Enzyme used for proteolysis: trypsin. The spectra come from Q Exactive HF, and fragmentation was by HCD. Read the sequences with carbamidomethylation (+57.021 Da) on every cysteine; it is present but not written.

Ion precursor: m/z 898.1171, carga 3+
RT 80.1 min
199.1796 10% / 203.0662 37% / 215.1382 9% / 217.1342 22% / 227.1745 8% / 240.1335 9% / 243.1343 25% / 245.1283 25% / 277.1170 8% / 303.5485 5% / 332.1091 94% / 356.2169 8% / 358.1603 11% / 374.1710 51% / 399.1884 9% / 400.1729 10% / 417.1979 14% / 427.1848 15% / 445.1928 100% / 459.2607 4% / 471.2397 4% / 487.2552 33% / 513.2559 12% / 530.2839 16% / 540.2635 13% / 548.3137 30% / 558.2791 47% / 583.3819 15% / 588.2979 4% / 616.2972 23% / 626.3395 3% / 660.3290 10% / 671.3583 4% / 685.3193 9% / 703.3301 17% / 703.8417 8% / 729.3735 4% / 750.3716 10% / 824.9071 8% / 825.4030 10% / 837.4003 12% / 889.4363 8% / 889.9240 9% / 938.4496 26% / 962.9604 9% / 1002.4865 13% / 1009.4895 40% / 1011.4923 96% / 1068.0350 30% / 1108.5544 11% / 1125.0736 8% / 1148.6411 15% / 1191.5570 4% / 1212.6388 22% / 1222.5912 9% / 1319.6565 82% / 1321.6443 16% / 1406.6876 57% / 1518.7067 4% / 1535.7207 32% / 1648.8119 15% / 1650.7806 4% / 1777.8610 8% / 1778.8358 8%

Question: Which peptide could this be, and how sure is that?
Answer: SDQ(deam)LILPFELESPNVATSSDSGTRK (prob. 99%)

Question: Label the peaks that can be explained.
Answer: b4 = 445.1928, y19^2 = 1011.4923, b3 = 332.1091, y13 = 1319.6565, y14 = 1406.6876, int. PFE = 374.1710, b5 = 558.2791, y10 = 1009.4895, b2 = 203.0662, int. LPFE = 487.2552, y15 = 1535.7207, y5 = 548.3137, y20^2 = 1068.0350, y9 = 938.4496, int. Q(deam)L = 243.1343, int. PF = 245.1283, int. PFELE = 616.2972, int. PF-CO = 217.1342, int. PFELES = 703.3301, a5 = 530.2839, b4-H2O = 427.1848, y16 = 1648.8119, a4 = 417.1979, y19-H2O^2 = 1002.4865, b5-H2O = 540.2635, y8 = 837.4003, int. DQ(deam)L = 358.1603, y11 = 1108.5544, y16^2+i = 825.4030, y7 = 750.3716, y13^2 = 660.3290, int. LI-CO = 199.1796, y12 = 1222.5912, int. Q(deam)L-CO = 215.1382, y18^2 = 962.9604, y17^2 = 889.4363, int. LI = 227.1745, int. Q(deam)LI = 356.2169, y17 = 1777.8610, int. FE = 277.1170, y16^2 = 824.9071, y14^2 = 703.8417, y15-NH3 = 1518.7067, b6 = 671.3583